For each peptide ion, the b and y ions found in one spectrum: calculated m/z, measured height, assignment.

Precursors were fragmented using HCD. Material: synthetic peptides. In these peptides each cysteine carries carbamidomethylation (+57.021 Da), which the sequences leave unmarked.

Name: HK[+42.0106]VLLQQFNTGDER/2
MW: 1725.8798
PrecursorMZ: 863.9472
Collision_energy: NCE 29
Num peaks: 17
175.119 10 y1
304.162 60 y2
308.172 100 b2
407.240 36 b3
520.324 34 b4
577.258 6 y5
633.408 20 b5
691.301 11 y6
761.467 12 b6
838.369 22 y7
966.428 24 y8
1094.486 48 y9
1207.570 44 y10
1320.654 61 y11
1419.723 84 y12
1423.733 12 b12
1589.828 18 y13

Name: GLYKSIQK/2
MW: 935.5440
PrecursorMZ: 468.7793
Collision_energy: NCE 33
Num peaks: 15
147.113 100 y1
171.113 22 b2
275.171 21 y2
302.195 5 y5 2+
334.176 8 b3
383.727 36 y6 2+
388.255 12 y3
440.269 13 y7 2+
462.271 4 b4
475.287 57 y4
549.303 15 b5
603.382 43 y5
662.387 10 b6
766.446 58 y6
790.446 11 b7

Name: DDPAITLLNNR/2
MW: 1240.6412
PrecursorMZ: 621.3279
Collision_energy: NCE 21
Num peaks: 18
175.119 1 y1
231.061 3 b2
289.162 2 y2
328.114 5 b3
399.151 29 b4
403.205 13 y3
506.301 100 y9 2+
512.235 30 b5
516.289 20 y4
563.814 1 y10 2+
613.283 10 b6
629.373 15 y5
726.367 5 b7
730.421 66 y6
839.451 6 b8
843.505 16 y7
914.542 5 y8
1011.595 3 y9

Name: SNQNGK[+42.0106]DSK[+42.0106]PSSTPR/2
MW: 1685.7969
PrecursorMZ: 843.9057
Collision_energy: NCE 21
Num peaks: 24
272.172 23 y2
330.141 6 b3
373.219 13 y3
444.184 7 b4
460.251 7 y4
501.205 2 b5
547.283 3 y5
644.336 100 y6
671.311 9 b6
679.339 4 y12 2+
743.368 22 y13 2+
786.338 11 b7
800.390 3 y14 2+
814.442 8 y7
873.370 3 b8
901.474 14 y8
1016.501 20 y9
1043.475 32 b9
1186.606 5 y10
1227.560 2 b11
1243.628 13 y11
1314.592 5 b12
1357.671 10 y12
1415.640 5 b13

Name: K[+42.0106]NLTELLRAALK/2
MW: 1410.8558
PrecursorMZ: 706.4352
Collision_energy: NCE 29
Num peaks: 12
147.113 76 y1
260.197 55 y2
285.156 100 b2
398.240 53 b3
541.322 62 b9 2+
558.372 22 y5
576.840 23 b10 2+
671.456 21 y6
784.540 20 y7
913.583 32 y8
1014.631 87 y9
1127.715 30 y10

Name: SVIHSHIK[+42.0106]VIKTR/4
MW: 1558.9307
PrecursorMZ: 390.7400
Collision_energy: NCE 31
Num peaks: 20
175.119 24 y1
187.108 21 b2
259.176 6 y4 2+
276.167 25 y2
308.711 2 y5 2+
375.236 3 y9 3+
393.763 24 y6 2+
404.262 46 y3
420.923 97 y10 3+
450.305 22 y7 2+
458.617 31 y11 3+
472.769 5 b8 2+
517.346 59 y4
518.835 42 y8 2+
562.351 100 y9 2+
616.414 61 y5
630.880 43 y10 2+
786.520 51 y6
899.604 34 y7
1036.663 7 y8

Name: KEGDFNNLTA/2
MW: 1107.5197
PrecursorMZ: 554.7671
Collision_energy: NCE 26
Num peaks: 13
191.103 96 y2
258.145 2 b2
304.187 3 y3
346.156 3 b6 2+
403.177 48 b7 2+
430.193 9 b4
459.719 20 b8 2+
510.243 78 b9 2+
577.262 7 b5
691.305 16 b6
805.348 100 b7
918.432 86 b8
1019.479 4 b9

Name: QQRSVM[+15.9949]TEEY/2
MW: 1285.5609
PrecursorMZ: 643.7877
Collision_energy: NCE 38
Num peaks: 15
182.081 100 y1
257.124 6 b2
300.167 8 b5 2+
311.124 6 y2
373.684 17 b6 2+
413.226 14 b3
424.208 6 b7 2+
488.729 1 b8 2+
500.258 19 b4
599.326 45 b5
746.361 41 b6
847.409 14 b7
976.452 24 b8
1030.451 3 y8
1105.494 9 b9

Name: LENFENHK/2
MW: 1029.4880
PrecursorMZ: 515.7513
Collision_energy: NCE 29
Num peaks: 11
147.113 9 y1
243.134 55 b2
284.172 8 y2
357.177 15 b3
394.688 25 y6 2+
398.215 15 y3
459.209 19 y7 2+
527.257 9 y4
674.326 31 y5
788.369 100 y6
917.411 36 y7

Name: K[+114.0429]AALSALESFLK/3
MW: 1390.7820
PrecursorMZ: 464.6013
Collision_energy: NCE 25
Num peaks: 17
147.113 10 y1
260.197 8 y2
368.716 18 y6 2+
385.219 27 b3
404.234 4 y7 2+
447.750 5 y8 2+
494.297 35 y4
498.303 16 b4
575.329 5 y11 2+
585.336 19 b5
623.340 100 y5
656.373 89 b6
736.424 48 y6
769.457 11 b7
807.461 16 y7
894.493 12 y8
1007.577 5 y9

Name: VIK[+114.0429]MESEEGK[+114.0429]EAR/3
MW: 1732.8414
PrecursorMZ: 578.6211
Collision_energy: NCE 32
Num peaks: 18
175.119 16 y1
213.160 21 b2
246.156 28 y2
309.172 7 y4 2+
375.199 28 y3
402.204 10 y6 2+
455.298 10 b3
617.337 14 y4
640.283 16 y10 2+
674.358 70 y5
715.381 9 b5
761.352 100 y11 2+
803.401 46 y6
817.894 18 y12 2+
932.443 16 y7
1019.475 44 y8
1148.518 43 y9
1279.558 23 y10